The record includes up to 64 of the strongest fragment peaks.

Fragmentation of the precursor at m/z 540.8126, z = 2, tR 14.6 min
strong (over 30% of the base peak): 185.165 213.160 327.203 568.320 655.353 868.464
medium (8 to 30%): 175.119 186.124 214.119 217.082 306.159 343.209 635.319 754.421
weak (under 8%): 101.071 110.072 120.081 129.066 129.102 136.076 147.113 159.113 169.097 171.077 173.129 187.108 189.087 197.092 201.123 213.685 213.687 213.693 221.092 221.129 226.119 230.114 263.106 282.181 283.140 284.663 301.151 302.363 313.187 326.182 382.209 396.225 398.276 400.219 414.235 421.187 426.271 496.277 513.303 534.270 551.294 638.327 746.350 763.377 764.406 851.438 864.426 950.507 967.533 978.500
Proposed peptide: IVNVSPQPAR (prob. 99%)
Modified residues: none | Share of listed intensity explained: 81% | Backbone bonds with an ion: 7 of 9 | Source protein: Protein HflK (hflK, A0A378K252) | Protein positions: 210-219 | Peptide ends: one end was not made by the enzyme
What each peak is:
y1: 175.119
y3: 343.209
y5: 568.320
y5++: 284.663
y6: 655.353
y7: 754.421
y8: 868.464
y9: 967.533
b2: 213.160
b3: 327.203
b4: 426.271
b5: 513.303
y3-NH3: 326.182
y5-NH3: 551.294
y6-NH3: 638.327
y8-NH3: 851.438
y9-NH3: 950.507
b5-NH3: 496.277
a2: 185.165
a4: 398.276
int. VS-CO: 159.113
int. PA: 169.097
int. VN-CO: 186.124
int. VS: 187.108
int. VN: 214.119
int. PQ: 226.119
int. NVS-H2O: 283.140
int. NVS: 301.151
int. VNV: 313.187
int. VNVS: 400.219
immonium Q: 101.071

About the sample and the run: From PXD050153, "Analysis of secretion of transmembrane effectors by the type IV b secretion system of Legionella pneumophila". Species: Legionella pneumophila. Proteins were digested with trypsin. Recorded with HCD fragmentation (instrument: Q Exactive).